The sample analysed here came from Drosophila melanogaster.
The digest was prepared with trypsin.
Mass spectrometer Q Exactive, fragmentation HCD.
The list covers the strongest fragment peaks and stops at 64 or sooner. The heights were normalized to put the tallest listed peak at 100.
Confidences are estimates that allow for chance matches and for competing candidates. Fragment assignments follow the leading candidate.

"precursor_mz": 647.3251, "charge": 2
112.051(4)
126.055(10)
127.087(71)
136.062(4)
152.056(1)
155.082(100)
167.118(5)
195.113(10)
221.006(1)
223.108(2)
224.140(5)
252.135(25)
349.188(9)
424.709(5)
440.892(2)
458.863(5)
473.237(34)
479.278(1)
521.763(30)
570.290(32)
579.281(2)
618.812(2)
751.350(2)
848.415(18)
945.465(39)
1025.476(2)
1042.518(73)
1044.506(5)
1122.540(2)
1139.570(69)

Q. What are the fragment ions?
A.
y8: 848.42
y8^2: 424.71
y9 +P: 945.47
y9^2: 473.24
y10 +P: 1042.52
y10^2: 521.76
y11 +P: 1139.57
y11^2: 570.29
y12^2 +P: 618.81
b2 +GP: 155.08
b3 +P: 252.14
b4 +P: 349.19
y11-NH3: 1122.54
a2: 127.09
a3: 224.14
PP-CO internal: 167.12
PP internal: 195.11

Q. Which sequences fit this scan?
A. GPPPPPTASESTR
Confidence: near certain

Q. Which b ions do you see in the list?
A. b2, b3 and b4.

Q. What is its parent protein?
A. Uncharacterized protein, isoform C (CG31367, A0A0B4KFB8), residues 1108 to 1120; it is shared, with other genes numbering 2.

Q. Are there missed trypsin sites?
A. Missed sites: 0.